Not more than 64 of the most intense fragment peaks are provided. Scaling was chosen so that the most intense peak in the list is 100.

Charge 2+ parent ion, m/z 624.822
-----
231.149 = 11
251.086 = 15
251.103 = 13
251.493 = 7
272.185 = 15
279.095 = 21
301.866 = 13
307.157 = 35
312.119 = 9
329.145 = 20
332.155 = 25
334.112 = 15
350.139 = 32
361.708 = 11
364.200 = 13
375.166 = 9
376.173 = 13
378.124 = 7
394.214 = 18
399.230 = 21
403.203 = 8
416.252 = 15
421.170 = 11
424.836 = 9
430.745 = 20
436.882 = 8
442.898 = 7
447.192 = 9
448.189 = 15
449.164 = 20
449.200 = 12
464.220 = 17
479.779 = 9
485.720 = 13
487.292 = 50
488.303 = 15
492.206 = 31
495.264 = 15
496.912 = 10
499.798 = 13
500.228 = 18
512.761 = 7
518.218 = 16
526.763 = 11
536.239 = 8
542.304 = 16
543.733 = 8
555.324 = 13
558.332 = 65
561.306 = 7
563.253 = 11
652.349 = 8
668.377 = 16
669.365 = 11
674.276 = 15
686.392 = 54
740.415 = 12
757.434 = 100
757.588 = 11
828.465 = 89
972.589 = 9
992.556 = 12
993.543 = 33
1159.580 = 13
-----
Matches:
#1 AADYAAQAAQLR (probable)
Mods: none | Chemical formula: C53H85N17O18 | Monoisotopic mass: 1247.6258 Da | Share of listed intensity explained: 42% | Cleavages seen: 5 of 11 | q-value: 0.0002 | Stretches of unproven order: A1-Y4, A9-R12
Marked peaks: 487.292 [y4], 558.332 [y5], 686.392 [y6], 757.434 [y7], 828.465 [y8], 421.170 [b4], 492.206 [b5], 399.230 [y3-NH3], 669.365 [y6-NH3], 1159.580 [y11-H2O], 674.276 [b7-NH3], 251.103 [int. DY-CO], 279.095 [int. DY]

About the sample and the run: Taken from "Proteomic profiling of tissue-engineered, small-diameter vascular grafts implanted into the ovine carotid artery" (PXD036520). The sample under study is from Ovis aries. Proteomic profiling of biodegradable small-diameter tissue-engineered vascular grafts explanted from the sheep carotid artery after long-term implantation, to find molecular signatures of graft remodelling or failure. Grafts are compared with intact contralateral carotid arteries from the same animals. Digest: trypsin. MS instrument: timsTOF Pro.